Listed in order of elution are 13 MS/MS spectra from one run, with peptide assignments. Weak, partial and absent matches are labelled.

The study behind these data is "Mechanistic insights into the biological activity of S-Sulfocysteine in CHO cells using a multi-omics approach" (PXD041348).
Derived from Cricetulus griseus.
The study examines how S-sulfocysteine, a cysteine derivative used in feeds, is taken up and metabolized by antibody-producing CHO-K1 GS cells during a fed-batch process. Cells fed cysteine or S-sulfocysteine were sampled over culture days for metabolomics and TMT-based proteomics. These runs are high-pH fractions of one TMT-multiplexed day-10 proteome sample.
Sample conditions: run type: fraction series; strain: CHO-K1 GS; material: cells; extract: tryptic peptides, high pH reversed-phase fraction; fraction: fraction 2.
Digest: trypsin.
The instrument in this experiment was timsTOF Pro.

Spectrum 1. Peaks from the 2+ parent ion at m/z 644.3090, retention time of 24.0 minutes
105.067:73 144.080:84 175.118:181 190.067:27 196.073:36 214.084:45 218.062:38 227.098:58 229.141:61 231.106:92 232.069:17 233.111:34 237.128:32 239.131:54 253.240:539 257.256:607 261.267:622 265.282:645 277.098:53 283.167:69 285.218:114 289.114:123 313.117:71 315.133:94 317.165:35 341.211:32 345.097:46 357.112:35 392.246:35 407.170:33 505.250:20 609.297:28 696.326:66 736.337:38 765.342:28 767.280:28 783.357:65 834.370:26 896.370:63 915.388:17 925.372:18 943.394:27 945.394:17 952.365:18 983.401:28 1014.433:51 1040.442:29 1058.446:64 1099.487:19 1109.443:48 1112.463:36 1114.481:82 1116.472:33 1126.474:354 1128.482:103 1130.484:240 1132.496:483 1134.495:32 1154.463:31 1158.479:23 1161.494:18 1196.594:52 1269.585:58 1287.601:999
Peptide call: (+304.21)-SC(+57.02)GSSC(+57.02)AVR 0.90
Modified residues: a TMTpro tag on the N-terminus, carbamidomethylation on C2 and carbamidomethylation on C6 | Bonds covered: 8 of 8 | Observed mass: 1286.603 Da | Order not shown by the fragments: none
Fragment assignments:
175.118 → y(1)
392.246 → b(1)
505.250 → y(4)
609.297 → b(3)
696.326 → b(4)
736.337 → y(7)
765.342 → b(5)-18
783.357 → b(5)
896.370 → y(8)
925.372 → b(6)-18
943.394 → b(6)
1014.433 → b(7)
1287.601 → p

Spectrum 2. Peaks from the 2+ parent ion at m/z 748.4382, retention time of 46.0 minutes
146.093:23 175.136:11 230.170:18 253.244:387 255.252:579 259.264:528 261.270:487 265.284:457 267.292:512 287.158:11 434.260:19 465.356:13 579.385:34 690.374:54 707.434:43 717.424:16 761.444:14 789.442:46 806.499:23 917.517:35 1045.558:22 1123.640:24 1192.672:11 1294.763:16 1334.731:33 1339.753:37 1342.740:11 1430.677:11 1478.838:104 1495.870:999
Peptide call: (+304.21)-EQQVQQK(+304.21) 0.90
Modified residues: a TMTpro tag on the N-terminus and a TMTpro tag on K7 | Bonds covered: 5 of 6 | Observed mass: 1494.862 Da | Order not shown by the fragments: none
Fragment assignments:
434.260 → b(1)
579.385 → y(2)
690.374 → b(3)
707.434 → y(3)
761.444 → a(4)
789.442 → b(4)
806.499 → y(4)
917.517 → b(5)
1045.558 → b(6)
1495.870 → p

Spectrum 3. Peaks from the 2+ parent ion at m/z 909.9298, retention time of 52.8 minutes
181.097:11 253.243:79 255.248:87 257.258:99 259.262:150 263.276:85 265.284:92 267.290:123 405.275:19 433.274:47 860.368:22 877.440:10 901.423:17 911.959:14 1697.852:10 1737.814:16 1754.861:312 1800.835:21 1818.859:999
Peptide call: (+304.21)-QPM(+15.99)APNPC(+57.02)EANGGR 0.60
Observed mass: 1817.845 Da
Fragment assignments:
405.275 → a(1)
433.274 → b(1)
860.368 → y(8)
901.423 → p-17(2+)
1818.859 → p

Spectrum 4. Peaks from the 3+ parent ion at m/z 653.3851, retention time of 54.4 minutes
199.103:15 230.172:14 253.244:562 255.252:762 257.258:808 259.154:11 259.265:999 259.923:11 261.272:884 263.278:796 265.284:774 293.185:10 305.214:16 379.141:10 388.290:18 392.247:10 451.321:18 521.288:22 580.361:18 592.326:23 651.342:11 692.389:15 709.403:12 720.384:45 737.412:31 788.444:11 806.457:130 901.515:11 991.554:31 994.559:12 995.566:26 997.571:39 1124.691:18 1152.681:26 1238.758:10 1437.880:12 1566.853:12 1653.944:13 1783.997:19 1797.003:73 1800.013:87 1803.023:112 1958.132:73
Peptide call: (+304.21)-SEAQK(+304.21)PEEK(+304.21) 0.90
Modified residues: a TMTpro tag on the N-terminus, a TMTpro tag on K5 and a TMTpro tag on K9 | Bonds covered: 8 of 8 | Observed mass: 1957.133 Da | Order not shown by the fragments: none
Fragment assignments:
305.214 → whole tag
392.247 → b(1)
451.321 → y(1)
521.288 → b(2)
580.361 → y(2)
592.326 → b(3)
692.389 → a(4)
709.403 → y(3)
720.384 → b(4)
788.444 → y(4)-18
806.457 → y(4)
1124.691 → a(5)
1152.681 → b(5)
1238.758 → y(5)
1958.132 → p

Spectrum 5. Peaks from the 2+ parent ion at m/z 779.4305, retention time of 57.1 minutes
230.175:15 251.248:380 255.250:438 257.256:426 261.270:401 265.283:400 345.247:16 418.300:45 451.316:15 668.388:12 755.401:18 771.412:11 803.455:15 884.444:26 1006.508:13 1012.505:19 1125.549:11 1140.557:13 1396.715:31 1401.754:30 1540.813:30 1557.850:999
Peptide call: (+304.21)-IQQESGC(+57.02)K(+304.21) 0.90
Modified residues: a TMTpro tag on the N-terminus, carbamidomethylation on C7 and a TMTpro tag on K8 | Bonds covered: 5 of 7 | Observed mass: 1556.846 Da | Order not shown by the fragments: S5-C7
Fragment assignments:
418.300 → b(1)
451.316 → y(1)
755.401 → y(4)
803.455 → b(4)
884.444 → y(5)
1012.505 → y(6)
1140.557 → y(7)
1557.850 → p

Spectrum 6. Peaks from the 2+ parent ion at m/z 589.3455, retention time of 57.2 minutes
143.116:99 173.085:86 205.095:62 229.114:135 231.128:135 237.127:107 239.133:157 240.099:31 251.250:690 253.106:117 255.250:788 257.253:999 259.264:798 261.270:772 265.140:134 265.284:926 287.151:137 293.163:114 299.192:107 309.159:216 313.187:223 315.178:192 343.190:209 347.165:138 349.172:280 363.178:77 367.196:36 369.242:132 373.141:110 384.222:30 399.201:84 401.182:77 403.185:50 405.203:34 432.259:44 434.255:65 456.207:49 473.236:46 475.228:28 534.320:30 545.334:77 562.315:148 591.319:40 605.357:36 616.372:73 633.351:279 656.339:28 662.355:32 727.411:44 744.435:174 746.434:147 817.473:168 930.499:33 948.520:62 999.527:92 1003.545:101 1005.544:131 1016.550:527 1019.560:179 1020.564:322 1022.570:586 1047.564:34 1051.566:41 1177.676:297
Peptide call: (+304.21)-EQALAVSR 0.90
Modified residues: a TMTpro tag on the N-terminus | Bonds covered: 5 of 7 | Observed mass: 1176.676 Da | Order not shown by the fragments: V6-R8
Fragment assignments:
432.259 → y(4)
434.255 → b(1)
534.320 → a(2)
545.334 → y(5)
562.315 → b(2)
605.357 → a(3)
616.372 → y(6)
633.351 → b(3)
727.411 → y(7)-17
744.435 → y(7)
746.434 → b(4)
817.473 → b(5)
1177.676 → p

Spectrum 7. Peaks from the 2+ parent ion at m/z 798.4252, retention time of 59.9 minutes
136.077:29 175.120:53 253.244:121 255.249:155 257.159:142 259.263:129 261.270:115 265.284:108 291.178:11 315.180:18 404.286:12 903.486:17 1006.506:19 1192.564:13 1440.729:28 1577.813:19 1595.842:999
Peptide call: (+304.21)-VADNAQQQYVR 0.90
Modified residues: a TMTpro tag on the N-terminus | Bonds covered: 4 of 10 | Observed mass: 1594.836 Da | Order not shown by the fragments: A2-D3, N4-Q6, Q7-V10
Fragment assignments:
136.077 → imm Y
175.120 → y(1)
257.159 → y(2)-17
404.286 → b(1)
903.486 → b(6)
1006.506 → y(8)
1192.564 → y(10)
1595.842 → p

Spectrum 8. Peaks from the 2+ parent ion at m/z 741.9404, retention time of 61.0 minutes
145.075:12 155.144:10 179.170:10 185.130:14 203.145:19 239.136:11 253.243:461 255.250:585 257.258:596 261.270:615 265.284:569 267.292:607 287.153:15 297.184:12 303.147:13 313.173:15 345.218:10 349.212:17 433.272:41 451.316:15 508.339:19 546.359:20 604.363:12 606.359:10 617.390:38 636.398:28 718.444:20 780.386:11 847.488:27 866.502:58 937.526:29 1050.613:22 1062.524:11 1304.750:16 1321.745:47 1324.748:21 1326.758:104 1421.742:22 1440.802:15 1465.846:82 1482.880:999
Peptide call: (+304.21)-QLATEQGK(+304.21) 0.90
Modified residues: a TMTpro tag on the N-terminus and a TMTpro tag on K8 | Bonds covered: 7 of 7 | Observed mass: 1481.866 Da | Order not shown by the fragments: none
Fragment assignments:
433.272 → b(1)
451.316 → y(1)
508.339 → y(2)
546.359 → b(2)
617.390 → b(3)
636.398 → y(3)
718.444 → b(4)
847.488 → b(5)
866.502 → y(5)
937.526 → y(6)
1050.613 → y(7)
1482.880 → p

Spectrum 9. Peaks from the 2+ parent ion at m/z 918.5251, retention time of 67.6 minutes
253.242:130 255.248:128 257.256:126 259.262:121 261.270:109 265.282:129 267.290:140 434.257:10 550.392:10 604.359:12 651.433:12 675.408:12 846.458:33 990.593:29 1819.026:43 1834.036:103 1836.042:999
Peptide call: (+304.21)-EAVAGNPGGQTVK(+304.21) 0.90
Modified residues: a TMTpro tag on the N-terminus and a TMTpro tag on K13 | Bonds covered: 6 of 12 | Observed mass: 1835.036 Da | Order not shown by the fragments: A2-V3, G5-N6, P7-Q10, V12-K13
Fragment assignments:
434.257 → b(1)
550.392 → y(2)
604.359 → b(3)
651.433 → y(3)
675.408 → b(4)
846.458 → b(6)
990.593 → y(7)
1836.042 → p

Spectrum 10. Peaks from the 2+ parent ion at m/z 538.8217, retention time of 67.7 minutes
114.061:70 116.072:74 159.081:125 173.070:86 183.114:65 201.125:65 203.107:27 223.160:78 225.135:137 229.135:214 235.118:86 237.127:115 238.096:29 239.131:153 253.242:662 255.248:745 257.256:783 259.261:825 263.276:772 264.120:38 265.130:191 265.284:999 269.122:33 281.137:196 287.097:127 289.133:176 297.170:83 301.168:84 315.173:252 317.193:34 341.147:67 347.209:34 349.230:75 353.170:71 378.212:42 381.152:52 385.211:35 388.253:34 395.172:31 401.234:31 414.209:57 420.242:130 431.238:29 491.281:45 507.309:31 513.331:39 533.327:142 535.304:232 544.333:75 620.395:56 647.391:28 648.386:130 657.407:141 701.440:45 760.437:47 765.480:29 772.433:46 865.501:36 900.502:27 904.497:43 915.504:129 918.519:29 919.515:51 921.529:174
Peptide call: (+304.21)-DIINAAR 0.90
Modified residues: a TMTpro tag on the N-terminus | Bonds covered: 4 of 6 | Observed mass: 1075.629 Da | Order not shown by the fragments: A5-R7
Fragment assignments:
317.193 → y(3)
414.209 → y(4)-17
420.242 → b(1)
431.238 → y(4)
533.327 → b(2)
657.407 → y(6)

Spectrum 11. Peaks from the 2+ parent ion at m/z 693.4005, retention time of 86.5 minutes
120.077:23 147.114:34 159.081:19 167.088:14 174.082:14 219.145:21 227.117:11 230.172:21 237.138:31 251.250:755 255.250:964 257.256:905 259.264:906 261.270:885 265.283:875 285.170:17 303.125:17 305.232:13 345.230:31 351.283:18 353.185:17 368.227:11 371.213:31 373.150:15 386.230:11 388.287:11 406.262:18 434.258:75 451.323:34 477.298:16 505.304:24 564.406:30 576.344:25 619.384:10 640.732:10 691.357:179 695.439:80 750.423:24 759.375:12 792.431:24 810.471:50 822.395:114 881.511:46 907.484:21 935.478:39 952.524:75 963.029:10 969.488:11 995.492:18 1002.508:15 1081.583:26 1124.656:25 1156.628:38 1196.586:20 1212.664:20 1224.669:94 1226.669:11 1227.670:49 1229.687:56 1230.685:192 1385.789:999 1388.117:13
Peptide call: (+304.21)-EAADMLK(+304.21) 0.90
Modified residues: a TMTpro tag on the N-terminus and a TMTpro tag on K7 | Bonds covered: 6 of 6 | Observed mass: 1384.786 Da | Order not shown by the fragments: none
Fragment assignments:
406.262 → a(1)
434.258 → b(1)
451.323 → y(1)
477.298 → a(2)
505.304 → b(2)
564.406 → y(2)
691.357 → b(4)
695.439 → y(3)
810.471 → y(4)
822.395 → b(5)
881.511 → y(5)
907.484 → a(6)
935.478 → b(6)
1385.789 → p

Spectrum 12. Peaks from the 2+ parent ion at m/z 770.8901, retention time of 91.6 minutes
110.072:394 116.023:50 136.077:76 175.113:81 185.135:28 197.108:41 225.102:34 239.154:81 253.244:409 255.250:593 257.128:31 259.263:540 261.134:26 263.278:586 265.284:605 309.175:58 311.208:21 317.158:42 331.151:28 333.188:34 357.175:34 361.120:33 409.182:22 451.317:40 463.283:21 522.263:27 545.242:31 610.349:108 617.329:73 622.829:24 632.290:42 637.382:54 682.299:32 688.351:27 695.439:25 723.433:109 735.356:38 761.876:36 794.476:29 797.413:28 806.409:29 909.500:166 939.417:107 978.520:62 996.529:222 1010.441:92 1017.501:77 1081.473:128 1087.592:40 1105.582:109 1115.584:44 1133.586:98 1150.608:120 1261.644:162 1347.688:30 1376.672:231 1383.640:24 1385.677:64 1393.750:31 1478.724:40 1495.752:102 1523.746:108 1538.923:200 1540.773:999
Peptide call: (+304.21)-EVSADMC(+57.02)GVIR 0.45; alternatively (+304.21)-SEREEASSWR 0.05
Another sequence also explains some of the peaks.
Observed mass: 1539.766 Da
Fragment assignments (best match):
735.356 → y(6)
761.876 → p-18(2+)
806.409 → b(5)
1540.773 → p

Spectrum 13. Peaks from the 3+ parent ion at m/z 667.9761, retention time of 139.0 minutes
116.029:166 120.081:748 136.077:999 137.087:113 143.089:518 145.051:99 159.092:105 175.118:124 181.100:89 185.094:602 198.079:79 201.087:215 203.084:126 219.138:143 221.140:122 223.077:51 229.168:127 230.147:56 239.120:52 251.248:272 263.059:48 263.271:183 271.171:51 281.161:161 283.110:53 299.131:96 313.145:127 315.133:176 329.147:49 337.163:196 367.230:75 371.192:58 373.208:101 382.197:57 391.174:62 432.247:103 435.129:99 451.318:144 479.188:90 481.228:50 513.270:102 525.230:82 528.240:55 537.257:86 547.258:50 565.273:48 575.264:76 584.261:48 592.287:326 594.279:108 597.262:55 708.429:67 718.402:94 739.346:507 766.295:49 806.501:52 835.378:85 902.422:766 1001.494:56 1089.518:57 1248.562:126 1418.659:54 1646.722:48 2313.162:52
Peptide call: (+42.01)-AAAAEQGLC(+57.02)SVYFC(+57.02)GSIR 0.90
Modified residues: acetylation on the N-terminus, carbamidomethylation on C9 and carbamidomethylation on C14 | Bonds covered: 8 of 17 | Observed mass: 2000.906 Da | Order not shown by the fragments: A1-A2, A3-Q6, G7-L8, C9-S10, C14-I17
Fragment assignments:
120.081 → imm F
136.077 → imm Y
175.118 → y(1)
185.094 → b(2)
201.087 → internal AE
315.133 → internal EQG
329.147 → internal AEQ
575.264 → y(5)-17
584.261 → b(6)
592.287 → y(5)
739.346 → y(6)
902.422 → y(7)
1001.494 → y(8)
1248.562 → y(10)
1418.659 → y(12)